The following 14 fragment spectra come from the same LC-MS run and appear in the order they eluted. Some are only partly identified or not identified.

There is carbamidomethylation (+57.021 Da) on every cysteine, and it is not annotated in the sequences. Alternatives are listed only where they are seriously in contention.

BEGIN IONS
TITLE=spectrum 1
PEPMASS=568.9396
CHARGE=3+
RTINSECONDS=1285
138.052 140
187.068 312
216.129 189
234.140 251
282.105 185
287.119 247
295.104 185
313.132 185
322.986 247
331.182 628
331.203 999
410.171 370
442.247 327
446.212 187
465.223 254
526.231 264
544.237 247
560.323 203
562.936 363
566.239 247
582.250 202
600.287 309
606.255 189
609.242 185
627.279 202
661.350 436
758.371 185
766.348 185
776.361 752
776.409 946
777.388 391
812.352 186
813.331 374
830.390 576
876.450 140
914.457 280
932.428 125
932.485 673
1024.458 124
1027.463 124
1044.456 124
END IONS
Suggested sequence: ADGNSVTQGVDTTQPSK (highly likely)
Calculated monoisotopic mass: 1703.7962 Da | Explained intensity: 43% | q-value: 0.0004
Peak labels: 234.140 y2 | 331.203 y3 | 661.350 y6 | 331.182 y6²⁺ | 932.485 y9 | 187.068 b2 | 544.237 b6 | 1044.456 b11 | 758.371 y7-H2O | 914.457 y9-H2O | 526.231 b6-H2O | 627.279 b7-H2O | 812.352 b9-H2O | 813.331 b9-NH3 | 562.936 p-H2O³⁺

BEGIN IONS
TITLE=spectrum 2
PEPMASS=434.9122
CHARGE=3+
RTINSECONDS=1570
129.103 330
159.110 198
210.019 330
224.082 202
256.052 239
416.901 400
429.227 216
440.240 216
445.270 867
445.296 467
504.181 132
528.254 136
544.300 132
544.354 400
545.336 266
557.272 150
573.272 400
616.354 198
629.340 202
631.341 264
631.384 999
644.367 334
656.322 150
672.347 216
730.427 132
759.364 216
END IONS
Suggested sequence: AKQMNVSVINAK (highly likely)
Calculated monoisotopic mass: 1301.7126 Da | Explained intensity: 44% | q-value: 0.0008
Peak labels: 445.270 y4 | 544.354 y5 | 631.384 y6 | 616.354 y11²⁺ | 573.272 b5 | 672.347 b6 | 129.103 y1-H2O

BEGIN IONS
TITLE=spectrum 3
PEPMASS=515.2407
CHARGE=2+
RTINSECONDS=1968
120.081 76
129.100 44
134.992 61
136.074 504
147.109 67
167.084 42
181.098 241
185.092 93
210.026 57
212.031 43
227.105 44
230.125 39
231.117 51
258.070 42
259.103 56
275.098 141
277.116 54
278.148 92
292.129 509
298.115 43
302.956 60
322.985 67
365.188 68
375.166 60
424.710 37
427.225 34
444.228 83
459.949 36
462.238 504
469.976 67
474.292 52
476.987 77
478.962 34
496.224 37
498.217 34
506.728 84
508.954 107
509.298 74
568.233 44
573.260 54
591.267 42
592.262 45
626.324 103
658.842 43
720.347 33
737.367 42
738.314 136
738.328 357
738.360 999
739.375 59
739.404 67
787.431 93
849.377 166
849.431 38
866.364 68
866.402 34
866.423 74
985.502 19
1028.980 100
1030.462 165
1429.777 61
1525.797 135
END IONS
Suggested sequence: YQFEPSMK (almost certain)
Calculated monoisotopic mass: 1028.4637 Da | Explained intensity: 53% | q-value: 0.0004
Peak labels: 278.148 y2 | 365.188 y3 | 462.238 y4 | 738.360 y6 | 866.402 y7 | 292.129 b2 | 568.233 b4 | 129.100 y1-H2O | 444.228 y4-H2O | 573.260 y5-H2O | 720.347 y6-H2O | 849.377 y7-NH3 | 424.710 y7-H2O²⁺ | 275.098 b2-NH3 | 506.728 p-NH3²⁺ | 185.092 internal PS | 277.116 internal FE | 120.081 F immonium | 136.074 Y immonium

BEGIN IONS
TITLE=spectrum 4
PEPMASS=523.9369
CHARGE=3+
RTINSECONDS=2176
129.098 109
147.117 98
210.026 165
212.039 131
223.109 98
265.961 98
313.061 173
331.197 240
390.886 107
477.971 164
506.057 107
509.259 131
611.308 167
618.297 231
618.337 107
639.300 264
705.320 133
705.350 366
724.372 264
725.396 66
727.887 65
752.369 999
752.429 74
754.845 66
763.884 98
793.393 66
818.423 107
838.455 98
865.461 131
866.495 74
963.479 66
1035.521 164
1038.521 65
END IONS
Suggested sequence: FRDGYLISTGEPSK (highly likely)
Calculated monoisotopic mass: 1568.7835 Da | Explained intensity: 46% | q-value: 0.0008
Peak labels: 331.197 y3 | 705.350 y7 | 818.423 y8 | 639.300 b5 | 752.369 b6 | 865.461 b7 | 1035.521 b9-H2O | 611.308 b11-H2O²⁺

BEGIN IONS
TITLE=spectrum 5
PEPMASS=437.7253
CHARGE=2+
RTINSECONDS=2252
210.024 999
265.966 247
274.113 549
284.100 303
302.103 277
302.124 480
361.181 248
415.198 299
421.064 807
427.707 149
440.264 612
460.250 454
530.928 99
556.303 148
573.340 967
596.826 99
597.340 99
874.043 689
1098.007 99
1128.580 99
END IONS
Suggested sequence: DWLVEGR (highly likely)
Calculated monoisotopic mass: 873.4345 Da | Explained intensity: 38% | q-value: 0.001
Peak labels: 361.181 y3 | 460.250 y4 | 573.340 y5 | 415.198 b3 | 556.303 y5-NH3 | 284.100 b2-H2O | 274.113 a2

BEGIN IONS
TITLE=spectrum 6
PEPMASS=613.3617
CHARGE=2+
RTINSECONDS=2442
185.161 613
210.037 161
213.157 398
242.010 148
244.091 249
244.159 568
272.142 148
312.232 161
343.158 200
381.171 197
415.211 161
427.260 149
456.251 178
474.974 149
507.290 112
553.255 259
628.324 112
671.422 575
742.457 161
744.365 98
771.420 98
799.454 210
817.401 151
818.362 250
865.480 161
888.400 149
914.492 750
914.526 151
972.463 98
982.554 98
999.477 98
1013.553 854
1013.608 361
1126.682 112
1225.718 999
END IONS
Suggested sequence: VIVDGAGITGVPK (almost certain)
Calculated monoisotopic mass: 1224.7078 Da | Explained intensity: 50% | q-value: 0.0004
Peak labels: 671.422 y7 | 742.457 y8 | 799.454 y9 | 914.492 y10 | 1013.553 y11 | 507.290 y11²⁺ | 213.157 b2 | 312.232 b3 | 427.260 b4 | 982.554 b11 | 865.480 b10-H2O | 1225.718 p

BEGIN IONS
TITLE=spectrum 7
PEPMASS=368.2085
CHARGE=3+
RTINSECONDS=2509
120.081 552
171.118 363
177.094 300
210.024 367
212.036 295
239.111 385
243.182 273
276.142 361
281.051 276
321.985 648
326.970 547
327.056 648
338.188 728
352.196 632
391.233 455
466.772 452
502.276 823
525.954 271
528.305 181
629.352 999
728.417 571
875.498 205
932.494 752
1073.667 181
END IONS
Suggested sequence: VAGFVTHLMK (almost certain)
Calculated monoisotopic mass: 1101.6005 Da | Explained intensity: 40% | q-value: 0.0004
Peak labels: 391.233 y3 | 528.305 y4 | 629.352 y5 | 728.417 y6 | 875.498 y7 | 932.494 y8 | 502.276 y9²⁺ | 120.081 F immonium

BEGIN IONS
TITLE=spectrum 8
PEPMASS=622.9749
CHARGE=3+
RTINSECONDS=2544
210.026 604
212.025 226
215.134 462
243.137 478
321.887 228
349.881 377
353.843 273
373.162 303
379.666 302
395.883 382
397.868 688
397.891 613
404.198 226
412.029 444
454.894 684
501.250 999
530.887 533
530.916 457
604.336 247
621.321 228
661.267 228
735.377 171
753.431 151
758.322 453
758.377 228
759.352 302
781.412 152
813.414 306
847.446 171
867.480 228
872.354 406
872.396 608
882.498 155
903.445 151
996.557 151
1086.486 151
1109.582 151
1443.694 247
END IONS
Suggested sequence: LEPSGPISTINPCPPCK (highly likely)
Calculated monoisotopic mass: 1865.9016 Da | Explained intensity: 24% | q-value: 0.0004
Peak labels: 404.198 y3 | 501.250 y4 | 661.267 y5 | 758.322 y6 | 379.666 y6²⁺ | 1086.486 y9 | 243.137 b2 | 781.412 b8 | 1109.582 b11

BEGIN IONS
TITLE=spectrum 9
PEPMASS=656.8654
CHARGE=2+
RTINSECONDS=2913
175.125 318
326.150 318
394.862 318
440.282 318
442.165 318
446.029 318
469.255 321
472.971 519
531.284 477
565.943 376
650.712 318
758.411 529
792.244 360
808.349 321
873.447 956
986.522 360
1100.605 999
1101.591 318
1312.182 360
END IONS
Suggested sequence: IVNIDNIENIR (highly likely)
Calculated monoisotopic mass: 1311.7147 Da | Explained intensity: 33% | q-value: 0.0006
Peak labels: 531.284 y4 | 758.411 y6 | 873.447 y7 | 986.522 y8 | 440.282 b4

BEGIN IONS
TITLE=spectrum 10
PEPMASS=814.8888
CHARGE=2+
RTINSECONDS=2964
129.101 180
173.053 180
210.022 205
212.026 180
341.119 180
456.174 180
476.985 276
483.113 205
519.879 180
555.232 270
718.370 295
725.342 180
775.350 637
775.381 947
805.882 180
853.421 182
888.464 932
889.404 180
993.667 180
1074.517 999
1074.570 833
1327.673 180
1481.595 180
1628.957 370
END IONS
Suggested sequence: DGEGPVWLGGSGGDLGR (highly likely)
Calculated monoisotopic mass: 1627.7590 Da | Explained intensity: 47% | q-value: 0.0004
Peak labels: 775.381 y9 | 888.464 y10 | 1074.517 y11 | 1327.673 y14 | 173.053 b2 | 456.174 b5 | 555.232 b6 | 805.882 p-H2O²⁺

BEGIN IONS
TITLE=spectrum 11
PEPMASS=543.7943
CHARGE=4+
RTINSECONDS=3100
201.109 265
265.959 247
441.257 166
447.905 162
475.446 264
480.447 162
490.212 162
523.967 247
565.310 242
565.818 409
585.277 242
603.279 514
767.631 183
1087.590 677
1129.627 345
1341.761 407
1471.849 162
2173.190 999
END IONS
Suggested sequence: VCETIPMVLVGNKVDVKDR (about even)
Peak labels: 1129.627 y10 | 565.310 y10²⁺ | 1341.761 y12 | 523.967 y14³⁺ | 603.279 b5 | 201.109 y3-NH3²⁺ | 585.277 b5-H2O

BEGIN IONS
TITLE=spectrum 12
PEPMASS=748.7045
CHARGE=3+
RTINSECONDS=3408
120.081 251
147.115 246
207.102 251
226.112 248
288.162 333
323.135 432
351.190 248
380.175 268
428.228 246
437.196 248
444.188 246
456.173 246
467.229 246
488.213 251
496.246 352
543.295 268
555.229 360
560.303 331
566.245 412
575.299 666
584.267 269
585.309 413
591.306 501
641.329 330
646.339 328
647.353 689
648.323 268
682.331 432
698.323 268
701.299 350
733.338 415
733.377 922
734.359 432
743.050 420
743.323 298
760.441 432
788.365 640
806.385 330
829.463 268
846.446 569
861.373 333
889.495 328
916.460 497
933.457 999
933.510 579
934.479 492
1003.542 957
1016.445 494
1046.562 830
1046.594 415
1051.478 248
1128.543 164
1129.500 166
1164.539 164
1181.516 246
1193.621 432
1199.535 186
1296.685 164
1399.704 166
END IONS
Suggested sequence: QSNNKYAASSFLSLSANQWK (highly likely)
Calculated monoisotopic mass: 2243.0971 Da | Explained intensity: 30% | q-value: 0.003
Peak labels: 147.115 y1 | 575.299 y4 | 646.339 y5 | 733.377 y6 | 846.446 y7 | 1046.562 y9 | 1193.621 y10 | 444.188 b4 | 806.385 b7 | 1051.478 b10 | 916.460 y8-NH3 | 788.365 b7-H2O | 1181.516 b11-NH3 | 743.050 p-NH3³⁺ | 120.081 F immonium

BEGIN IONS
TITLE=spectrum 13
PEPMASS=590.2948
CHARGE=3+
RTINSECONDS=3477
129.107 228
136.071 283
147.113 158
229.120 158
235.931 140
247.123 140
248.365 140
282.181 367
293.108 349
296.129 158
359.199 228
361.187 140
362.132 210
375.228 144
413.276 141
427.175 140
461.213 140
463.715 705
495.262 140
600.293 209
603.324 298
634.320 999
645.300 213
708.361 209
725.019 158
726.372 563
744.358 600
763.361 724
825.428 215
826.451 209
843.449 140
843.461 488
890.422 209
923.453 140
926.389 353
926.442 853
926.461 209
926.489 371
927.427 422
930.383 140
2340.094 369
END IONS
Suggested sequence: VSLLDDTVYECVVEK (highly likely)
Calculated monoisotopic mass: 1767.8601 Da | Explained intensity: 42% | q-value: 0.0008
Peak labels: 147.113 y1 | 375.228 y3 | 634.320 y5 | 763.361 y6 | 926.442 y7 | 463.715 y7²⁺ | 413.276 b4 | 843.449 b8 | 282.181 b3-H2O | 726.372 b7-H2O | 825.428 b8-H2O | 229.120 internal LD

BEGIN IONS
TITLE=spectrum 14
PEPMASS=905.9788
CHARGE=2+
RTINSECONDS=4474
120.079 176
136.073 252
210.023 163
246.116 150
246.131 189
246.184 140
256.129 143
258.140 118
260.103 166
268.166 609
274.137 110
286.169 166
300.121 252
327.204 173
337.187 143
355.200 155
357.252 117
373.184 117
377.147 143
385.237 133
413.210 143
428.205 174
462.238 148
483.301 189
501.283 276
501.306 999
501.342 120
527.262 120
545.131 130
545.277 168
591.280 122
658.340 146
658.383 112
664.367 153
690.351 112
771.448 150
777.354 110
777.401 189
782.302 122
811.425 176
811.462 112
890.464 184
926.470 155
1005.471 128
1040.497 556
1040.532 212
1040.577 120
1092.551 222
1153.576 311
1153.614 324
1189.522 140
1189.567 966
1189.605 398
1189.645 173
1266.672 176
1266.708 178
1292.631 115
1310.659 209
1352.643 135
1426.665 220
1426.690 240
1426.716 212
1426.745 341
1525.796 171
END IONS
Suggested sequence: ATLVCLINDFYPGTVK (almost certain)
Calculated monoisotopic mass: 1809.9335 Da | Explained intensity: 41% | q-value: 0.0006
Peak labels: 246.184 y2 | 501.306 y5 | 664.367 y6 | 811.425 y7 | 926.470 y8 | 1040.497 y9 | 1153.576 y10 | 1266.672 y11 | 1426.716 y12 | 1525.796 y13 | 385.237 b4 | 545.277 b5 | 771.448 b7 | 1310.659 b11 | 483.301 y5-H2O | 268.166 b3-H2O | 527.262 b5-H2O | 1292.631 b11-H2O | 357.252 a4 | 256.129 internal PGT | 355.200 internal PGTV | 377.147 internal NDF | 120.079 F immonium

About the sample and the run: The proteins underwent trypsin digestion.